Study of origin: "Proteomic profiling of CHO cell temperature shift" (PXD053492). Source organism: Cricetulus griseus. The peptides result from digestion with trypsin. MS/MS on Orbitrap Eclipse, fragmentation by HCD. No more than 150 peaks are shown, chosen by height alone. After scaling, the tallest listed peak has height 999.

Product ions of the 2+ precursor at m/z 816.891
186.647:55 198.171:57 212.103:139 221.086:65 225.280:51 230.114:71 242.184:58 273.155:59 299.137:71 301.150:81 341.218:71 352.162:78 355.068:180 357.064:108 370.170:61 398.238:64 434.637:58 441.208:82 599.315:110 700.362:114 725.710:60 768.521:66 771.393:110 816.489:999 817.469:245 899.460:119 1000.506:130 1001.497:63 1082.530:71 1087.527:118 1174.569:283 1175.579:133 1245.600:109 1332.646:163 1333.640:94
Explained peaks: y3 (341.218), y4 (398.238), y6 (599.315), y7 (700.362), y8 (771.393), y9 (899.460), y10 (1000.506), y11 (1087.527), y12 (1174.569), y13 (1245.600), y14 (1332.646), b3 (230.114), b4 (301.150), b3-H2O (212.103), b5-H2O (370.170), b6-H2O (441.208), a4 (273.155), y12 iso1 (1175.579), y14 iso1 (1333.640)
Interpretation: ATGASASSTQATSNGPPK
Chance of being right: 99%
Runners-up: none close
Formula: C65H109N21O28; Matched intensity: 48%; Neutral mass: 1631.767 Da; Order taken from the database: A1-G3, S13-N14, P16-K18